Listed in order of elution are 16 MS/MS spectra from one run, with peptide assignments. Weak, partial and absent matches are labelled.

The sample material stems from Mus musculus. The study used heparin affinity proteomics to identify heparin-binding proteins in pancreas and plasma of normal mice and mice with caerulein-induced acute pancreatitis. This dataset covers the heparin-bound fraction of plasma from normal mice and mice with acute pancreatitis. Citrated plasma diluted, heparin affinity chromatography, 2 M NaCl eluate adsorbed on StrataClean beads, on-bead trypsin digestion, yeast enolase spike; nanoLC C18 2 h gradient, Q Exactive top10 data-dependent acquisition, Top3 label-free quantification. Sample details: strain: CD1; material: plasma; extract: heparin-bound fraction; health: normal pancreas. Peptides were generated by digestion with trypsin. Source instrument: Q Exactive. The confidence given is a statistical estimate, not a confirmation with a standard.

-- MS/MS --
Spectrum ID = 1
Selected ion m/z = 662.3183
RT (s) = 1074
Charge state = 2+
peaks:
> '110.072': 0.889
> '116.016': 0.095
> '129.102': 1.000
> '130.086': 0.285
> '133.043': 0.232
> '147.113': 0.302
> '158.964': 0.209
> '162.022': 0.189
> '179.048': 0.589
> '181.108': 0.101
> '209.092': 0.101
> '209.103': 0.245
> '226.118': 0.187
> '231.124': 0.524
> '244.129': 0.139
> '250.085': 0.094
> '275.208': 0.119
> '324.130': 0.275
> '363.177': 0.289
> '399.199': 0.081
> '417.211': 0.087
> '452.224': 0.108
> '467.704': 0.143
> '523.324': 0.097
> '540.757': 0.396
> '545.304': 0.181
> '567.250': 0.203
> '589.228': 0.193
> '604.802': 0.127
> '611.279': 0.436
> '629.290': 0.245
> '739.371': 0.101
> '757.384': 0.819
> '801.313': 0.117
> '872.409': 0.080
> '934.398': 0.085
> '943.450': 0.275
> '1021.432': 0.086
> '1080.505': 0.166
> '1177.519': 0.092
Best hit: DKHADPDFTKK and a sodium ion in place of a proton (+21.982 Da), position not fixed by the fragments (0.90)
Protein's organism: Mus musculus
Annotated peaks: 147.113 = y1, 275.208 = y2, 523.324 = y4, 757.384 = y6, 872.409 = y7, 943.450 = y8, 1080.505 = y9, 540.757 = y9^2+, 604.802 = y10^2+, 244.129 = b2, 452.224 = b4, 567.250 = b5, 801.313 = b7, 1177.519 = b10, 129.102 = y1-H2O, 130.086 = y1-NH3, 739.371 = y6-H2O, 226.118 = b2-H2O, 363.177 = b3-H2O, 181.108 = internal-HA-CO, 209.103 = internal-HA, 324.130 = internal-HAD, 611.279 = internal-PD[Cation:Na]FTK, 110.072 = immonium H

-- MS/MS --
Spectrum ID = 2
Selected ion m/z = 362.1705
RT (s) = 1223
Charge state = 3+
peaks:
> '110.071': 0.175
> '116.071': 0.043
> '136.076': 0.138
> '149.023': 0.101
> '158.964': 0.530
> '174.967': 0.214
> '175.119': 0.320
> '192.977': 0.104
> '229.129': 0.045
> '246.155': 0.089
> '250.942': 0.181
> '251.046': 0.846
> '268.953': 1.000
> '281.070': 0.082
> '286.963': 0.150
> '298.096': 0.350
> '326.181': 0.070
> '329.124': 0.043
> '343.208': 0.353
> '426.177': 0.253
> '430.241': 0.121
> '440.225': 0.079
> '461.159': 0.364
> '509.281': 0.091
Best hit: C[Carbamidomethyl]HYPPSPAR (0.99)
Bond coverage: 6 of 8
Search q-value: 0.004
Residues the ladder does not order: C1-H2
Annotated peaks: 175.119 = y1, 246.155 = y2, 343.208 = y3, 430.241 = y4, 298.096 = b2, 461.159 = b3, 229.129 = y2-NH3, 326.181 = y3-NH3, 509.281 = y5-H2O, 110.071 = immonium H, 136.076 = immonium Y

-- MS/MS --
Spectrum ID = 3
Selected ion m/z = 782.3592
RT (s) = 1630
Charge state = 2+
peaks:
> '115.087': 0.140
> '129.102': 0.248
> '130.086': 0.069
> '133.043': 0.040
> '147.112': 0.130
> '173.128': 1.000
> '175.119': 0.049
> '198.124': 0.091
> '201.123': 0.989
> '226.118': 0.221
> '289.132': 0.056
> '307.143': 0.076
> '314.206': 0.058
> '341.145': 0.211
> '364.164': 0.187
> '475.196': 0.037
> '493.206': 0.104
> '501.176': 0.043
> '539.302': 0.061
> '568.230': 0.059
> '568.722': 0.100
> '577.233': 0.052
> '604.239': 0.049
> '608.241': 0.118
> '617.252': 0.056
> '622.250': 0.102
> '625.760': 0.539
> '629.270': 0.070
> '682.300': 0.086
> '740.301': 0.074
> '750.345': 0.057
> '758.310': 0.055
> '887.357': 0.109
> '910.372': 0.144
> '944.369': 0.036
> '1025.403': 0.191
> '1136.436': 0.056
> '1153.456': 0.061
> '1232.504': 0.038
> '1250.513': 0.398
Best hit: SLLPQDC[Carbamidomethyl]KEEGC[Carbamidomethyl]K (0.99)
Bond coverage: 11 of 12
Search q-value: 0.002
Protein's organism: Mus musculus
Residues the ladder does not order: S1-L2
Annotated peaks: 147.112 = y1, 307.143 = y2, 364.164 = y3, 493.206 = y4, 622.250 = y5, 750.345 = y6, 910.372 = y7, 1025.403 = y8, 1153.456 = y9, 577.233 = y9^2+, 1250.513 = y10, 625.760 = y10^2+, 682.300 = y11^2+, 201.123 = b2, 314.206 = b3, 129.102 = y1-H2O, 130.086 = y1-NH3, 289.132 = y2-H2O, 475.196 = y4-H2O, 604.239 = y5-H2O, 1136.436 = y9-NH3, 568.230 = y9-H2O^2+, 568.722 = y9-NH3^2+, 1232.504 = y10-H2O, 617.252 = y10-NH3^2+, 173.128 = a2, 198.124 = internal-PQ-CO, 226.118 = internal-PQ, 341.145 = internal-PQD, 501.176 = internal-PQDC[Carbamidomethyl], 629.270 = internal-PQDC[Carbamidomethyl]K, 758.310 = internal-PQDC[Carbamidomethyl]KE, 133.043 = immonium C(cam)

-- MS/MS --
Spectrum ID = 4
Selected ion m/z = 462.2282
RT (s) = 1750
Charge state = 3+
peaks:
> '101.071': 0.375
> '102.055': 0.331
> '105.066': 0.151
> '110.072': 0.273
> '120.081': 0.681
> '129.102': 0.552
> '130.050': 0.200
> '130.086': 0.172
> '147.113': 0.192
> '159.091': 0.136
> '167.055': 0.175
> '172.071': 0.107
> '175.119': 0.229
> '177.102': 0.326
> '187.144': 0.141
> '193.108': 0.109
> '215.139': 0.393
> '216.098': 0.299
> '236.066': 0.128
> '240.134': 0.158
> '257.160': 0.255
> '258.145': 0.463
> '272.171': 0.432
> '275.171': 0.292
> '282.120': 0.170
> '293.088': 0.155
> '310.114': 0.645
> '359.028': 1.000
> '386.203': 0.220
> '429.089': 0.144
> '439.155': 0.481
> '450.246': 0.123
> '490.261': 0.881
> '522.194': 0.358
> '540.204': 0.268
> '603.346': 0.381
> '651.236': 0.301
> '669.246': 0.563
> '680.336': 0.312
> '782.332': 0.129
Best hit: [Carbamidomethyl]-DHETELLSQQK (0.50) / DH[Carbamidomethyl]ETELLSQQK (0.20) / something else (0.30)
Localization is not certain.
Annotated peaks, assuming the first: 147.113 = y1, 275.171 = y2, 490.261 = y4, 603.346 = y5, 310.114 = b2, 439.155 = b3, 540.204 = b4, 669.246 = b5, 782.332 = b6, 129.102 = y1-H2O, 130.086 = y1-NH3, 257.160 = y2-H2O, 258.145 = y2-NH3, 386.203 = y3-NH3, 522.194 = b4-H2O, 651.236 = b5-H2O, 282.120 = a2, 216.098 = internal-SQ, 101.071 = immonium Q, 102.055 = immonium E, 110.072 = immonium H

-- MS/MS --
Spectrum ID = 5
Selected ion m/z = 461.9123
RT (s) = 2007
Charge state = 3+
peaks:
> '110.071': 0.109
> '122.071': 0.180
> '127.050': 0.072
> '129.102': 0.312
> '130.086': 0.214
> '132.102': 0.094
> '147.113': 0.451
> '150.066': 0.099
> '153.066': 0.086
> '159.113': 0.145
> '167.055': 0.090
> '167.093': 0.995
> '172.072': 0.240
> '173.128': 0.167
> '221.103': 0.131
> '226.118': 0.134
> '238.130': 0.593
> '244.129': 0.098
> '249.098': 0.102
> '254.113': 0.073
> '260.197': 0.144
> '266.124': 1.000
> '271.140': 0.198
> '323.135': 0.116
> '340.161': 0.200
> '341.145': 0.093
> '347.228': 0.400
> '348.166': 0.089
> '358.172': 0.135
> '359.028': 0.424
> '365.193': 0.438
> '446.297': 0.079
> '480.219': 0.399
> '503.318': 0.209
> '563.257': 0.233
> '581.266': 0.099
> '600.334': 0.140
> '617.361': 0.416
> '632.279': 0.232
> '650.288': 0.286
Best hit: [Carbamidomethyl]-HAVDTSVNGVSIK (0.45) / H[Carbamidomethyl]AVDTSVNGVSIK (0.30) / something else (0.25)
Localization is not certain.
Annotated peaks, assuming the first: 147.113 = y1, 260.197 = y2, 347.228 = y3, 446.297 = y4, 503.318 = y5, 617.361 = y6, 266.124 = b2, 365.193 = b3, 480.219 = b4, 581.266 = b5, 129.102 = y1-H2O, 130.086 = y1-NH3, 600.334 = y6-NH3, 563.257 = b5-H2O, 650.288 = b6-H2O, 167.093 = a1, 238.130 = a2, 172.072 = internal-NG, 226.118 = internal-GVS-H2O, 244.129 = internal-GVS, 271.140 = internal-VNG, 358.172 = internal-SVNG, 110.071 = immonium H

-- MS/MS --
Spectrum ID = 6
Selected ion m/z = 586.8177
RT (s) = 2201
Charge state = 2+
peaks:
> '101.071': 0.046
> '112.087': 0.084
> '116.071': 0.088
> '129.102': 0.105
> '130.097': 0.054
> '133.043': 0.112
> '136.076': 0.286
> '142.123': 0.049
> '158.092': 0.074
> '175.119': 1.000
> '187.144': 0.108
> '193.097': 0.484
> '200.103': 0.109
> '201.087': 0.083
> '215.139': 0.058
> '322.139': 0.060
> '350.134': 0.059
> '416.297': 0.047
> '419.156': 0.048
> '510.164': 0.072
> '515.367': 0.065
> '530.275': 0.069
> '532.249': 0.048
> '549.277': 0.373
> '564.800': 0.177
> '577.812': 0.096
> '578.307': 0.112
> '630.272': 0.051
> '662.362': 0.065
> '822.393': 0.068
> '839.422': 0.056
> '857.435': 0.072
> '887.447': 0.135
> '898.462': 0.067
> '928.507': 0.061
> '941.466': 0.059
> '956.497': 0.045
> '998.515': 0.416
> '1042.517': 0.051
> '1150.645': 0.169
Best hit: LTYEEVLKR and a sodium ion in place of a proton (+21.982 Da), position not fixed by the fragments (0.90)
Protein's organism: Mus musculus
Annotated peaks: 175.119 = y1, 416.297 = y3, 515.367 = y4, 530.275 = y8^2+, 215.139 = b2, 998.515 = b8, 158.092 = y1-NH3, 941.466 = y7-NH3, 1042.517 = y8-NH3, 187.144 = a2, 577.812 = p-H2O^2+, 578.307 = p-NH3^2+, 112.087 = immonium R-NH3, 136.076 = immonium Y

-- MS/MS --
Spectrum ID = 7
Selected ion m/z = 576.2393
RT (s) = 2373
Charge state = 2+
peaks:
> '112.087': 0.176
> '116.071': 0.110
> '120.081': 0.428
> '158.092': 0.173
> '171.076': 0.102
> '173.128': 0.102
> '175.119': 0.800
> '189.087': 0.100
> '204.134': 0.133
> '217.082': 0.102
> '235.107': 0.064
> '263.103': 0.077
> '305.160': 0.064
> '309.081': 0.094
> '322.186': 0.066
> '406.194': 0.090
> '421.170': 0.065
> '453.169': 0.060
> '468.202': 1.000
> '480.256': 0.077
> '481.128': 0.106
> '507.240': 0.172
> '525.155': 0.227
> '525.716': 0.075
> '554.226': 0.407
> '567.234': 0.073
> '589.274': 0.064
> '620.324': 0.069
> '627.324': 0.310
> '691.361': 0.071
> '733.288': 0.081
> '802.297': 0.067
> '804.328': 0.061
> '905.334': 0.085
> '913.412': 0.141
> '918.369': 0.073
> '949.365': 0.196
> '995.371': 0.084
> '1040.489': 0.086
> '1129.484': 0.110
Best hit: TDNGDFASFR and a sodium ion in place of a proton (+21.982 Da), position not fixed by the fragments (0.90)
Protein's organism: Mus musculus
Annotated peaks: 175.119 = y1, 322.186 = y2, 480.256 = y4, 627.324 = y5, 913.412 = y8, 525.716 = y9^2+, 525.155 = b5, 158.092 = y1-NH3, 305.160 = y2-NH3, 567.234 = p-H2O^2+, 309.081 = internal-D[Cation:Na]NG, 421.170 = internal-DFAS, 112.087 = immonium R-NH3, 120.081 = immonium F

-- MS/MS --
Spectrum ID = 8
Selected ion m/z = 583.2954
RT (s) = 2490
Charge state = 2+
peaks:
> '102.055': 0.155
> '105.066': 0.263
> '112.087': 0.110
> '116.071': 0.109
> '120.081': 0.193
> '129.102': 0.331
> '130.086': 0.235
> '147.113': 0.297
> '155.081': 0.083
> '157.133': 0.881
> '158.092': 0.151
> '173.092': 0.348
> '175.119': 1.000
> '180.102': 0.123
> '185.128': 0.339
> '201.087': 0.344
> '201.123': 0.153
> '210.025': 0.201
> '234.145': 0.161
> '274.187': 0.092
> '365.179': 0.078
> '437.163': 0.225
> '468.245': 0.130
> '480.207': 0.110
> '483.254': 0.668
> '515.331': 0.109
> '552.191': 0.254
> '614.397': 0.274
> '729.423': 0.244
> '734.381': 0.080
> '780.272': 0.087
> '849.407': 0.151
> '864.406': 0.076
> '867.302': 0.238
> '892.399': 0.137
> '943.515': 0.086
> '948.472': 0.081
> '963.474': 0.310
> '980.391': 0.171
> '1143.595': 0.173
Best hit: AEVDDVIQVR + a sodium ion in place of a proton (+21.982 Da) (site open) (0.90)
Protein's organism: Mus musculus
Annotated peaks: 175.119 = y1, 274.187 = y2, 515.331 = y4, 614.397 = y5, 729.423 = y6, 943.515 = y8, 437.163 = b4, 552.191 = b5, 892.399 = b8, 158.092 = y1-NH3, 864.406 = a8, 112.087 = immonium R-NH3

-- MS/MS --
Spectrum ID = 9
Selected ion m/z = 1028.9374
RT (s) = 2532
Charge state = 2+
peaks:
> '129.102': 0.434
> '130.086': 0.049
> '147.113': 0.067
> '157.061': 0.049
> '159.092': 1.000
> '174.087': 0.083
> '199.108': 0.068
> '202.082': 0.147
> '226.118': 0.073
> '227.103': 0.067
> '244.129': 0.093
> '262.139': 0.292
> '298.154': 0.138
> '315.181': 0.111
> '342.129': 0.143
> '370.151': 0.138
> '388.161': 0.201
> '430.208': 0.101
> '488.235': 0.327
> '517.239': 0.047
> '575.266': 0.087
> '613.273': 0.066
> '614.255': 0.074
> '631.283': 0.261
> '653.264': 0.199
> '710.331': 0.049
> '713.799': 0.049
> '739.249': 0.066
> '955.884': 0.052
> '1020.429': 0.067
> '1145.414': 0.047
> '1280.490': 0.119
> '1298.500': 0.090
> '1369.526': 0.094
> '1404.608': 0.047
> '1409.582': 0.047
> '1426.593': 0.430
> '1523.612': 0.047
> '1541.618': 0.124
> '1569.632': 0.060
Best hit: NSWKDPALC[Carbamidomethyl]C[Carbamidomethyl]DLSPEDK with a sodium ion in place of a proton (+21.982 Da); the site is not settled (0.90)
Annotated peaks: 147.113 = y1, 262.139 = y2, 488.235 = y4, 575.266 = y5, 1145.414 = y9, 1426.593 = y12, 713.799 = y12^2+, 1541.618 = y13, 202.082 = b2, 388.161 = b3, 631.283 = b5, 1369.526 = b11, 1569.632 = b13, 955.884 = b16^2+, 129.102 = y1-H2O, 130.086 = y1-NH3, 244.129 = y2-H2O, 1523.612 = y13-H2O, 370.151 = b3-H2O, 613.273 = b5-H2O, 614.255 = b5-NH3, 710.331 = b6-H2O, 174.087 = a2, 1020.429 = p-NH3^2+, 199.108 = internal-PE-CO, 227.103 = internal-PE, 315.181 = internal-WK, 342.129 = internal-PED, 430.208 = internal-WKD, 517.239 = internal-SWKD, 739.249 = internal-PALC[Carbamidomethyl]C[Carbamidomethyl]D[Cation:Na], 159.092 = immonium W

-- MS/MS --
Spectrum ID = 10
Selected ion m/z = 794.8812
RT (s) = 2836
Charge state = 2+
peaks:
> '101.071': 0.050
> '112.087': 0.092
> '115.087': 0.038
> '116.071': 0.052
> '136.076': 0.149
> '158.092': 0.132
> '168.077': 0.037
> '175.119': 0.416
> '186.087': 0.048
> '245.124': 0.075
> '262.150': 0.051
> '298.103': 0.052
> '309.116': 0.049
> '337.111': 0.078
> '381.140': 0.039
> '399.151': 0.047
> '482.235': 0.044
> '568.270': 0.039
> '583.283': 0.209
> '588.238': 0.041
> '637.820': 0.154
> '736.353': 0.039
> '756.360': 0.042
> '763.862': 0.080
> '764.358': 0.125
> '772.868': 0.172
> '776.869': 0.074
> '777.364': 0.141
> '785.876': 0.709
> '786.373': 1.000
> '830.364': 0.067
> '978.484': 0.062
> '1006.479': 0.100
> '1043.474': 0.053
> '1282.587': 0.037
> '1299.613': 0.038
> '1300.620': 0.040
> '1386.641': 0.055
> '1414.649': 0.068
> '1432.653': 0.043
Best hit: QGETLNVLETGYSR + a sodium ion in place of a proton (+21.982 Da) (site open) (0.90)
Annotated peaks: 175.119 = y1, 262.150 = y2, 482.235 = y4, 583.283 = y5, 186.087 = b2, 337.111 = b3, 764.358 = b7, 1006.479 = b9, 1414.649 = b13, 245.124 = y2-NH3, 1386.641 = y12-NH3, 168.077 = b2-H2O, 101.071 = a1, 158.092 = a2, 309.116 = a3, 978.484 = a9, 785.876 = p-H2O^2+, 786.373 = p-NH3^2+, 112.087 = immonium R-NH3, 136.076 = immonium Y

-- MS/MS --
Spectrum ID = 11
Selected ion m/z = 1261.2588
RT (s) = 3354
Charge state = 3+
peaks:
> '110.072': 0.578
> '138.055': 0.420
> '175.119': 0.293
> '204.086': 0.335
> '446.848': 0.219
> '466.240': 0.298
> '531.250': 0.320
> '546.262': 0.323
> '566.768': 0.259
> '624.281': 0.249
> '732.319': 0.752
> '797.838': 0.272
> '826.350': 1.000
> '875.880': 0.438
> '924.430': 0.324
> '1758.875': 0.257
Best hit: RPPDAGGC[Carbamidomethyl]LHADTDMGVLC[Carbamidomethyl]PTGC[Carbamidomethyl]TLQQTLLNQER (0.90)
Bond coverage: 12 of 33
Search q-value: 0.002
Protein's organism: Mus musculus
Residues the ladder does not order: R1-D4, A5-L9, T13-D14, L18-C19, P20-L30, N31-E33
Annotated peaks: 175.119 = y1, 546.262 = y4, 1758.875 = y15, 466.240 = b4, 924.430 = b9, 531.250 = b10^2+, 566.768 = b11^2+, 624.281 = b12^2+, 732.319 = b14^2+, 797.838 = b15^2+, 826.350 = b16^2+, 875.880 = b17^2+, 110.072 = immonium H

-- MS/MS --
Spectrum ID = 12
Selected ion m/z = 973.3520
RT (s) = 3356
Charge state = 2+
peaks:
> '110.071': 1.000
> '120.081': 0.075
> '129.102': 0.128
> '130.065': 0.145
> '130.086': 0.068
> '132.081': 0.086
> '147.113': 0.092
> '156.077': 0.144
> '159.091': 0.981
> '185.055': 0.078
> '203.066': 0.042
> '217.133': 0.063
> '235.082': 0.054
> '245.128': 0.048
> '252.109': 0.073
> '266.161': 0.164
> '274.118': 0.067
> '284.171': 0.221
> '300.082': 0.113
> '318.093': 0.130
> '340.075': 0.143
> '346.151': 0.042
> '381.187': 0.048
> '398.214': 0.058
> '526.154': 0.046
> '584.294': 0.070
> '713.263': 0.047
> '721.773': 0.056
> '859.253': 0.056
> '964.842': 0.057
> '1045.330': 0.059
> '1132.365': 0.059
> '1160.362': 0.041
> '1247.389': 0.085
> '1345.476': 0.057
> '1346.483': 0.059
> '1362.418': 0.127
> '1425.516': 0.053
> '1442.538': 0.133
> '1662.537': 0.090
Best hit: DSDWPFC[Carbamidomethyl]SDDDWNHK, carrying a sodium ion in place of a proton (+21.982 Da) at an undetermined site (0.90)
Protein's organism: Mus musculus
Annotated peaks: 147.113 = y1, 284.171 = y2, 398.214 = y3, 584.294 = y4, 1345.476 = y10, 1442.538 = y11, 721.773 = y11^2+, 203.066 = b2, 318.093 = b3, 1132.365 = b9, 1247.389 = b10, 1362.418 = b11, 1662.537 = b13, 129.102 = y1-H2O, 130.086 = y1-NH3, 266.161 = y2-H2O, 381.187 = y3-NH3, 1425.516 = y11-NH3, 713.263 = y11-NH3^2+, 185.055 = b2-H2O, 300.082 = b3-H2O, 964.842 = p-NH3^2+, 217.133 = internal-PF-CO, 245.128 = internal-PF, 252.109 = internal-NH, 340.075 = internal-SD[Cation:Na]D, 110.071 = immonium H, 120.081 = immonium F, 159.091 = immonium W, 1346.483 = y10 isotope

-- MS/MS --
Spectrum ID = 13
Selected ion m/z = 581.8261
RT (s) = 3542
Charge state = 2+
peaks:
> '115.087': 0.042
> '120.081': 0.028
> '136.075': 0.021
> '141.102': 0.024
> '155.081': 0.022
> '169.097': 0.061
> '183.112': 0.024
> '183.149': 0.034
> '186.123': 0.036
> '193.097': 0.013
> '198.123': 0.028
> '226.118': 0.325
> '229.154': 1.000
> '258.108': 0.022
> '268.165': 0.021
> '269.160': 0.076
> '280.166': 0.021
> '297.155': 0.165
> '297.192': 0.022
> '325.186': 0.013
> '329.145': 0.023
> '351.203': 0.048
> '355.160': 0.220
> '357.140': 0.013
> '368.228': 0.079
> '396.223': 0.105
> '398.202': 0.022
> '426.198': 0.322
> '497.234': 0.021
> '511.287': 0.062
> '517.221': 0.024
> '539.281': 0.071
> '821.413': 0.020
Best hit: AGPAVPQEAIPL (0.70) / something else (0.30)
Annotated peaks: 229.154 = y2, 226.118 = b3, 297.155 = b4, 396.223 = b5, 821.413 = b9, 198.123 = a3, 269.160 = a4, 368.228 = a5, 141.102 = internal-PA-CO, 155.081 = internal-GP, 169.097 = internal-PA, 258.108 = internal-QE, 268.165 = internal-PAV, 325.186 = internal-VPQ, 329.145 = internal-QEA, 355.160 = internal-PQE, 426.198 = internal-PQEA, 539.281 = internal-PQEAI

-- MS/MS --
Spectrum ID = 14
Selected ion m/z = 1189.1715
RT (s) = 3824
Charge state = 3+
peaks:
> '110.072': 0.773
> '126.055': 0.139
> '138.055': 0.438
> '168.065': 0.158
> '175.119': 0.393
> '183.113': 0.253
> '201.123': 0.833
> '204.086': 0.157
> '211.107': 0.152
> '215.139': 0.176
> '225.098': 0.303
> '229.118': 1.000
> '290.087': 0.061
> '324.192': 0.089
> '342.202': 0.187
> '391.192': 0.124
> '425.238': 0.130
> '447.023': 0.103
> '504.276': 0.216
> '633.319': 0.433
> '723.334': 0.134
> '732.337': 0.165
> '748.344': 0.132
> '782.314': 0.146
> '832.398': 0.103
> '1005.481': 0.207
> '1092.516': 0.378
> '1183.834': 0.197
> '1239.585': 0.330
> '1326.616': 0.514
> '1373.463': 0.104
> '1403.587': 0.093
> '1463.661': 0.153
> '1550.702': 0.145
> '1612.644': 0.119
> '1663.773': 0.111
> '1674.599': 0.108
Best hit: EVITSDDGSDC[Carbamidomethyl]GDATELDISHSFSGSLDELSER with a sodium ion in place of a proton (+21.982 Da) (unlocalised) (0.90)
Annotated peaks: 175.119 = y1, 391.192 = y3, 504.276 = y4, 633.319 = y5, 748.344 = y6, 1005.481 = y9, 1092.516 = y10, 1239.585 = y11, 1326.616 = y12, 1463.661 = y13, 732.337 = y13^2+, 1550.702 = y14, 1663.773 = y15, 832.398 = y15^2+, 1403.587 = y26^2+, 1612.644 = y30^2+, 229.118 = b2, 342.202 = b3, 1373.463 = b13, 1674.599 = b16, 723.334 = y13-H2O^2+, 211.107 = b2-H2O, 324.192 = b3-H2O, 425.238 = b4-H2O, 201.123 = a2, 215.139 = internal-IT, 225.098 = internal-SH, 110.072 = immonium H

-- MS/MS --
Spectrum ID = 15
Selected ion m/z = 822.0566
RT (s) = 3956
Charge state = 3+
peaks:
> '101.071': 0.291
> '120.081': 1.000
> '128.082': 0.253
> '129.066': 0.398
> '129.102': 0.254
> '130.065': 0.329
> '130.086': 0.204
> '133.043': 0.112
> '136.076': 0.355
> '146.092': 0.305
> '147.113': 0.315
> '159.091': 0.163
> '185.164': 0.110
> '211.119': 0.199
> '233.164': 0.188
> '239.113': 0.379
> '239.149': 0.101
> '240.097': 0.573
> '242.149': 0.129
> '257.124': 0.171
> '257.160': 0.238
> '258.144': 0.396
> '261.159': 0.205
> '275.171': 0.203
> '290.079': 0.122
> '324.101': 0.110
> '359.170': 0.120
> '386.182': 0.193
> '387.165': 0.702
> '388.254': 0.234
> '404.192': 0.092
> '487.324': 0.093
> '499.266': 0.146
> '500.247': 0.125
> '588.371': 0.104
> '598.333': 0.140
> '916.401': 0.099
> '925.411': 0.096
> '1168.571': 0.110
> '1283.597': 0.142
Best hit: QQFLVYC[Carbamidomethyl]EIDGSGNGWTVLQK and a sodium ion in place of a proton (+21.982 Da), position not fixed by the fragments (0.40) / something else (0.60)
Annotated peaks: 147.113 = y1, 275.171 = y2, 388.254 = y3, 487.324 = y4, 588.371 = y5, 1283.597 = y12, 257.124 = b2, 404.192 = b3, 129.102 = y1-H2O, 130.086 = y1-NH3, 257.160 = y2-H2O, 258.144 = y2-NH3, 916.401 = y16-NH3^2+, 239.113 = b2-H2O, 240.097 = b2-NH3, 386.182 = b3-H2O, 387.165 = b3-NH3, 499.266 = b4-H2O, 500.247 = b4-NH3, 598.333 = b5-H2O, 101.071 = a1, 233.164 = internal-FL-CO, 242.149 = internal-LQ, 261.159 = internal-FL, 290.079 = internal-C[Carbamidomethyl]E, 324.101 = internal-YC[Carbamidomethyl], 120.081 = immonium F, 133.043 = immonium C(cam), 136.076 = immonium Y, 159.091 = immonium W

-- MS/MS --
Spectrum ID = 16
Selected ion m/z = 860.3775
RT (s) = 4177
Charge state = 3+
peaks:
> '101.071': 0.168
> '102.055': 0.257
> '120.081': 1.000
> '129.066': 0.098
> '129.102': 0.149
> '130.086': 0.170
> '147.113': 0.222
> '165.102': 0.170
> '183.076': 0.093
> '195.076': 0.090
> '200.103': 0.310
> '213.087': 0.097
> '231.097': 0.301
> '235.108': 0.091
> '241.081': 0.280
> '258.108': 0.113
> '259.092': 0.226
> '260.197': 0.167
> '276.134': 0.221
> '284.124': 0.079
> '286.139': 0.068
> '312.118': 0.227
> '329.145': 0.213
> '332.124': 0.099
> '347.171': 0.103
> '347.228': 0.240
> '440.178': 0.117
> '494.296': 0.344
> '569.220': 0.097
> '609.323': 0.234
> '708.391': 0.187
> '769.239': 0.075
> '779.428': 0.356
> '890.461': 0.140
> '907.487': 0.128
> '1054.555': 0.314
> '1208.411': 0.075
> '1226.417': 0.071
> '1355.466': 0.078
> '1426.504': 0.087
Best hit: EEAQEIDC[Carbamidomethyl]NDEAVFQAVDFSLK with a sodium ion in place of a proton (+21.982 Da) (unlocalised) (0.90)
Annotated peaks: 147.113 = y1, 260.197 = y2, 347.228 = y3, 494.296 = y4, 609.323 = y5, 708.391 = y6, 779.428 = y7, 907.487 = y8, 1054.555 = y9, 259.092 = b2, 1226.417 = b10, 1355.466 = b11, 1426.504 = b12, 129.102 = y1-H2O, 130.086 = y1-NH3, 890.461 = y8-NH3, 241.081 = b2-H2O, 312.118 = b3-H2O, 440.178 = b4-H2O, 569.220 = b5-H2O, 1208.411 = b10-H2O, 102.055 = a1, 231.097 = a2, 200.103 = internal-AQ, 235.108 = internal-FS, 258.108 = internal-QE, 276.134 = internal-FQ, 286.139 = internal-AVD, 329.145 = internal-EAQ, 347.171 = internal-FQA, 101.071 = immonium Q, 120.081 = immonium F